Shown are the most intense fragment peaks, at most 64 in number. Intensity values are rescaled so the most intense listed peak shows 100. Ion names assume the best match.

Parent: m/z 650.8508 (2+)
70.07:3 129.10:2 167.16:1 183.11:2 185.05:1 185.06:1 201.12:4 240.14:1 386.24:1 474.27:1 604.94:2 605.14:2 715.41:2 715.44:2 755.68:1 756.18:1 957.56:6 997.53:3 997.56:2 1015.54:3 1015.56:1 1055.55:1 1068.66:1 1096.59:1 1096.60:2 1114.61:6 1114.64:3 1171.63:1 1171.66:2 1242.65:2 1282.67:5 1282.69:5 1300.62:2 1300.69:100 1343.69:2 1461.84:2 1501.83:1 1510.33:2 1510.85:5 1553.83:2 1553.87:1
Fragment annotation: 201.12 a2 | 715.44 y5 | 957.56 y7 | 997.53 b8 | 1055.55 y8-NH3 | 1096.60 b9 | 1171.66 y9 | 1300.69 p
Plausible peptides:
* EVDLERVRVW: fairly confident
PTMs: none
Molecular formula: C58H93N17O17
Matched intensity: 63%
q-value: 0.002
Source protein: CXXC-type zinc finger protein 1 (CXXC1, Q9P0U4)
Organism: Homo sapiens
Precursor neutral mass: 1299.687 Da

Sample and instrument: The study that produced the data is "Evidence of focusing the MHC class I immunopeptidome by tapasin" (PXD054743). Sample origin: Homo sapiens. Sample details: strain: LCL 721.220; material: B-lymphoblast cell line; genotype: HLA-B*44:02 with tapasin; extract: MHC class I immunoaffinity purified peptides, acid eluted; fraction: 3. Prep note: protease digestion skipped. MS/MS acquired on TripleTOF 5600.